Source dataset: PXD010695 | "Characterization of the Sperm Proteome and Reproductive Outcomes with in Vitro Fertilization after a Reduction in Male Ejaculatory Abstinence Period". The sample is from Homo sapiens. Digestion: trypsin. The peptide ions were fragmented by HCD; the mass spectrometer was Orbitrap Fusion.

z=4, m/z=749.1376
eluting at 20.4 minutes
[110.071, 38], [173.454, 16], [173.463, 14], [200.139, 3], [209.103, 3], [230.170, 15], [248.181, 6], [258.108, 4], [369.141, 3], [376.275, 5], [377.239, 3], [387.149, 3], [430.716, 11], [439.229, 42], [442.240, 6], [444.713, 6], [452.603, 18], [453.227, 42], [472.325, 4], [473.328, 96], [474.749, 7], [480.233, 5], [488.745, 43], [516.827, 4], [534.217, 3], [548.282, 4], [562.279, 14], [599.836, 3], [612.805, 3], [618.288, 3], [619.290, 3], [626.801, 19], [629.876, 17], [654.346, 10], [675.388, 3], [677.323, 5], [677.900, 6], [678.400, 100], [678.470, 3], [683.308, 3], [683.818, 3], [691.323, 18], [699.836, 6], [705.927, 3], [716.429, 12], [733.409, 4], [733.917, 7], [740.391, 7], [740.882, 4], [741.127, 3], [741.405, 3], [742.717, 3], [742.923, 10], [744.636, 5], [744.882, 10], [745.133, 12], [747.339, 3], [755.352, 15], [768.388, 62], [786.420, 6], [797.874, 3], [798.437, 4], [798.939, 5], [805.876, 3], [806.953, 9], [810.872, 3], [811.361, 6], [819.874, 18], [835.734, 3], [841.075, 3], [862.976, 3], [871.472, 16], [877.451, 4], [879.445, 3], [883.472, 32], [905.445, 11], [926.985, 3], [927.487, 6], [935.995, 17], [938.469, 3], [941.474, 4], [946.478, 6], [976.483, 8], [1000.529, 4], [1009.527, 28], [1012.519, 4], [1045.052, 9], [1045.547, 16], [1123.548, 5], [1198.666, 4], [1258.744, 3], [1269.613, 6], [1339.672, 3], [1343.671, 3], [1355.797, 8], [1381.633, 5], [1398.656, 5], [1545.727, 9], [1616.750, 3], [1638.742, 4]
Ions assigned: 376.275 = y1 +K(+229.16) | 473.328 = y2 +P | 675.388 = y4 +SD | 516.827 = y5++ +K(+229.16) | 1258.744 = y7 +PE | 629.876 = y7++ | 1355.797 = y8 +P | 678.400 = y8++ | 452.603 = y8+++ | 742.923 = y9++ +E | 806.953 = y10++ +Q | 871.472 = y11++ +E | 935.995 = y12++ +E | 1009.527 = y13++ +F | 1045.052 = y14++ +A | 742.717 = y15+++ +H | 377.239 = b1 +(+229.16)-F | 654.346 = b3 +YN | 768.388 = b4 +N | 905.445 = b5 +H | 453.227 = b5++ | 976.483 = b6 +A | 488.745 = b6++ | 1123.548 = b7 +F | 562.279 = b7++ | 626.801 = b8++ +E | 1381.633 = b9 +E | 691.323 = b9++ | 755.352 = b10++ +Q | 1638.742 = b11 +E | 819.874 = b11++ | 841.075 = b17+++ | 733.917 = y9-H2O++ | 798.437 = y10-NH3++ | 926.985 = y12-H2O++ | 927.487 = y12-NH3++ | 1000.529 = y13-H2O++ | 444.713 = b5-NH3++ | 480.233 = b6-NH3++ | 618.288 = b8-NH3++ | 810.872 = b11-H2O++ | 811.361 = b11-NH3++ | 740.391 = a4 | 877.451 = a5 | 744.636 = parent-H2O++++ | 744.882 = parent-NH3++++ | 209.103 = int. HA | 258.108 = int. EQ | 369.141 = int. EEQ-H2O | 387.149 = int. EEQ | 534.217 = int. FEEQ | 786.420 = int. PEK(+229.16)SD | 883.472 = int. PPEK(+229.16)SD | 110.071 = immonium H | 230.170 = tag ion | 745.133 = parent-NH3++++ isotope | 798.939 = y10-NH3++ isotope | 1045.547 = y14++ isotope
Sequence: (+229.16)-FYNNHAFEEQEPPEK(+229.16)SDPK(+229.16)
How sure: very high
Could also be: none
Chemical formula: C127[13C]12H204N29[15N]3O41; Monoisotopic mass: 2992.5175 Da; Mass error: +1.3 ppm; Backbone bonds with an ion: 15 of 18; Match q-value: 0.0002; Organism: Homo sapiens; Stretches of unproven order: Y2-N3, P13-E14, S16-D17